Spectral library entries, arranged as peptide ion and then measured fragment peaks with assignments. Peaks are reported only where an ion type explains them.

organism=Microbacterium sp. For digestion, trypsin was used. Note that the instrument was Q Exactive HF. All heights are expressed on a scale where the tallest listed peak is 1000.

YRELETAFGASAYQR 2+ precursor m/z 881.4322
136.076 [668] = Y immonium
157.108 [51] = y1-H2O
158.092 [76] = y1-NH3
175.119 [1000] = y1
286.150 [265] = y2-NH3
292.129 [62] = int YQ
303.145 [629] = b2-NH3
320.171 [288] = b2
432.186 [409] = b3-NH3
449.211 [298] = b3
624.307 [96] = y5
691.339 [343] = b5
695.346 [57] = y6
752.366 [262] = y7
863.429 [99] = b7
899.432 [288] = y8
970.468 [205] = y9
1010.492 [88] = b8
1071.515 [543] = y10
1200.563 [286] = y11
1207.568 [65] = b11-H2O
1225.592 [61] = b11
1268.628 [57] = a12
1296.617 [264] = b12
1313.646 [282] = y12
1442.689 [414] = y13
Confidence in the match: confident

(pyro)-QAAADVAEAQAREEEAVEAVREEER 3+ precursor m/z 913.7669
226.119 [72] = a3
254.114 [107] = b3
258.109 [157] = int AAD
297.155 [81] = a4
304.162 [1000] = y2
325.151 [138] = b4
433.204 [101] = y3
440.178 [462] = b5
444.729 [92] = y7++
511.252 [47] = a6
539.248 [170] = b6
562.249 [46] = y4
594.305 [73] = y10++
610.289 [89] = b7
800.393 [37] = y6-NH3
871.419 [62] = y7-NH3
1000.471 [69] = y8-NH3
1057.002 [42] = y18-NH3++
1057.500 [62] = y18-NH3++ isotope
1092.499 [67] = y19-NH3++
1165.556 [36] = b12
1218.581 [141] = b23++
1283.093 [41] = b24++
1423.652 [61] = b14
1552.699 [72] = b15
1851.846 [61] = b18
Confidence in the match: confident

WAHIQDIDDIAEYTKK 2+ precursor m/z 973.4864
136.076 [120] = Y immonium
147.113 [112] = y1
209.103 [105] = int AH
223.155 [280] = int HI-CO
230.150 [172] = int TK
251.150 [318] = int HI
275.207 [115] = y2
376.253 [179] = y3
379.212 [44] = int HIQ
395.183 [1000] = b3
480.274 [53] = a4
508.269 [192] = b4
539.320 [169] = y4
668.362 [55] = y5
751.353 [94] = b6
852.481 [54] = y7
967.503 [53] = y8
968.509 [58] = y8 isotope
1195.623 [49] = y10
1196.618 [49] = y10 isotope
1310.646 [144] = y11
1311.651 [160] = y11 isotope
1407.656 [50] = b12
1421.698 [204] = y12-NH3
1422.694 [231] = y12-NH3 isotope
1438.726 [197] = y12
1551.771 [115] = y13
Confidence in the match: confident

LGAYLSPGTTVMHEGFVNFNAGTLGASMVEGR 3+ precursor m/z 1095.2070
232.140 [529] = y2
235.108 [179] = int AY
242.149 [1000] = b3
249.160 [114] = int YL-CO
277.156 [194] = int YL
292.129 [634] = int GAY
329.183 [171] = int GTLG
361.190 [180] = y3
377.218 [825] = a4
405.213 [638] = b4
490.303 [287] = a5
518.297 [103] = b5
587.316 [220] = b6-H2O
678.323 [230] = y6
749.360 [101] = y7
806.381 [772] = y8
919.461 [244] = y9
1020.502 [202] = y10
1077.539 [525] = y11
1148.563 [356] = y12
1262.597 [365] = y13
1263.610 [377] = y13 isotope
1409.671 [210] = y14
1523.721 [292] = y15
1524.737 [354] = y15 isotope
1622.805 [96] = y16
1826.907 [97] = y18
Confidence in the match: probable